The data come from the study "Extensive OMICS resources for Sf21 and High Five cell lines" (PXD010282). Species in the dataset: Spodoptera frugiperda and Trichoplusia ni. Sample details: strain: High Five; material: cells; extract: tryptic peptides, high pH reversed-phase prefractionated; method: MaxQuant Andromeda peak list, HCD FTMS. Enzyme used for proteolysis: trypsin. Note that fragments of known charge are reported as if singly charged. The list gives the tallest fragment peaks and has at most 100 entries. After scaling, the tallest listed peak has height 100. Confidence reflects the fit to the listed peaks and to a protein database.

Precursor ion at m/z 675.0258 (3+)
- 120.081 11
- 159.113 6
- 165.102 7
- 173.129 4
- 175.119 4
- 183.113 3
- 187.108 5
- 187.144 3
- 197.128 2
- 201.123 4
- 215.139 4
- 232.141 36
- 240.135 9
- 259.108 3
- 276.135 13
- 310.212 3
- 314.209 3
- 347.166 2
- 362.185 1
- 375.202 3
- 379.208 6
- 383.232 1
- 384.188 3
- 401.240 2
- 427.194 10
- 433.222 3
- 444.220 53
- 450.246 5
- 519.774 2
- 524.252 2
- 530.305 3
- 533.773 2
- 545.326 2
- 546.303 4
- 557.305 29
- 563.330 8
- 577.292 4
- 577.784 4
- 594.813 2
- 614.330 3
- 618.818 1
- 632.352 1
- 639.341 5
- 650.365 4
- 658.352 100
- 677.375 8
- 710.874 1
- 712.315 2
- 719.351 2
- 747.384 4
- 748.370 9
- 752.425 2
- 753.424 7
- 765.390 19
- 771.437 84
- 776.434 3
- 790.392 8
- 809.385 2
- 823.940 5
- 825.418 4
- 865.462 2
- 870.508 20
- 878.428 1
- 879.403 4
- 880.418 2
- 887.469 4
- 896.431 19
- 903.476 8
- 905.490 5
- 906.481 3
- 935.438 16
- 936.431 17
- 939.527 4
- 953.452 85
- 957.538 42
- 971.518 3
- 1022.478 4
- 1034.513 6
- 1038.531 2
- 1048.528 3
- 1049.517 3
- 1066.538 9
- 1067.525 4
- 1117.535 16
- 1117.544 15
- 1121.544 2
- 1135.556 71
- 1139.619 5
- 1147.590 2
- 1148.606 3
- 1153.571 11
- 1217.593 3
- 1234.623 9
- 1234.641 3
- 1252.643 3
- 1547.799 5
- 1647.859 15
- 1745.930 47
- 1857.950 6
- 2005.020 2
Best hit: QIHALSDMGISVLTLPDGR 99%
Monoisotopic mass: 2022.0568 Da
Mass error: -0.6 ppm
Bonds covered: 16 of 18
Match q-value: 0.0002
Protein's organism: Trichoplusia ni
Measured neutral mass: 2022.056 Da
Stretches of unproven order: Q1-H3
Fragment assignments: 175.119 = y1 +R, 232.141 = y2 +G, 347.166 = y3 +D, 444.220 = y4 +P, 557.305 = y5 +L, 658.352 = y6 +T, 771.437 = y7 +L, 870.508 = y8 +V, 957.538 = y9 +S, 379.208 = b3 +QIH, 450.246 = b4 +A, 563.330 = b5 +L, 650.365 = b6 +S, 765.390 = b7 +D, 896.431 = b8 +M, 953.452 = b9 +G, 1066.538 = b10 +I, 533.773 = b10^2+, 1153.571 = b11 +S, 577.292 = b11^2+, 1252.643 = b12 +V, 427.194 = y4-17, 753.424 = y7-18, 939.527 = y9-18, 362.185 = b3-17, 433.222 = b4-17, 545.326 = b5-18, 546.303 = b5-17, 632.352 = b6-18, 747.384 = b7-18, 748.370 = b7-17, 878.428 = b8-18, 879.403 = b8-17, 935.438 = b9-18, 936.431 = b9-17, 1048.528 = b10-18, 1049.517 = b10-17, 1135.556 = b11-18, 1234.623 = b12-18, 887.469 = b17-18^2+, 159.113 = int. SV-28, 173.129 = int. LS-28, 183.113 = int. LS-18, 187.108 = int. SV, 187.144 = int. LT-28, 197.128 = int. LT-18, 201.123 = int. LS, 215.139 = int. LT, 314.209 = int. VLT, 401.240 = int. SVLT